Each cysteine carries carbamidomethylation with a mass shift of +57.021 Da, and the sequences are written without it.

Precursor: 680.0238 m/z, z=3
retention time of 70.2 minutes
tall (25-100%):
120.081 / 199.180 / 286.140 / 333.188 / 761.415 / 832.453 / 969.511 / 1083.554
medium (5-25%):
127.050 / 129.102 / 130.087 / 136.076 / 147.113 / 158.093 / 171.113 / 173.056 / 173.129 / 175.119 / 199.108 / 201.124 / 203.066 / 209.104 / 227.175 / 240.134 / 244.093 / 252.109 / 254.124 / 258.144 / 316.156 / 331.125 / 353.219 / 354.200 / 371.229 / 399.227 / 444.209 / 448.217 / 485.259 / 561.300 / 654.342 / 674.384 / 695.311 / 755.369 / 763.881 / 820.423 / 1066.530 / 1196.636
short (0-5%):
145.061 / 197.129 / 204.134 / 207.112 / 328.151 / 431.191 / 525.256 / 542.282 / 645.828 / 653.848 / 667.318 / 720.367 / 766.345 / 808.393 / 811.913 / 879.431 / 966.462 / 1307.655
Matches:
1. GDLIISDQLNHASIIDGTR	firm
Theoretical neutral mass: 2037.0491 Da; Precursor mass error: +0.2 ppm; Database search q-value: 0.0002; Residues whose order the peaks leave open: G1-D2, D7-Q8, G17-T18
Matched peaks:
* 145.061 = a(2)
* 158.093 = y(1)-17
* 173.056 = b(2)
* 173.129 = int. IS-28
* 175.119 = y(1)
* 199.180 = int. LI-28
* 201.124 = int. IS
* 203.066 = int. SD
* 209.104 = int. HA
* 227.175 = int. LI
* 244.093 = int. DQ
* 252.109 = int. NH
* 258.144 = a(3)
* 286.140 = b(3)
* 331.125 = int. SDQ
* 333.188 = y(3)
* 371.229 = a(4)
* 399.227 = b(4)
* 431.191 = y(4)-17
* 444.209 = int. ISDQ
* 448.217 = y(4)
* 485.259 = y(9)^2+
* 542.282 = y(10)^2+
* 561.300 = y(5)
* 653.848 = y(12)-18^2+
* 654.342 = y(12)-17^2+
* 674.384 = y(6)
* 720.367 = y(13)^2+
* 755.369 = y(14)-17^2+
* 761.415 = y(7)
* 763.881 = y(14)^2+
* 811.913 = y(15)-17^2+
* 820.423 = y(15)^2+
* 832.453 = y(8)
* 969.511 = y(9)
* 1066.530 = y(10)-17
* 1083.554 = y(10)
* 1196.636 = y(11)

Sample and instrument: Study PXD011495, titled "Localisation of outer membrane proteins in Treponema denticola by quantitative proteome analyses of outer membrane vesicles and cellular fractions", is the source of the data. Sample: Treponema denticola ATCC 35405. Sample details: strain: ATCC 35405. The enzyme used for digestion was trypsin. Spectra were acquired on Q Exactive.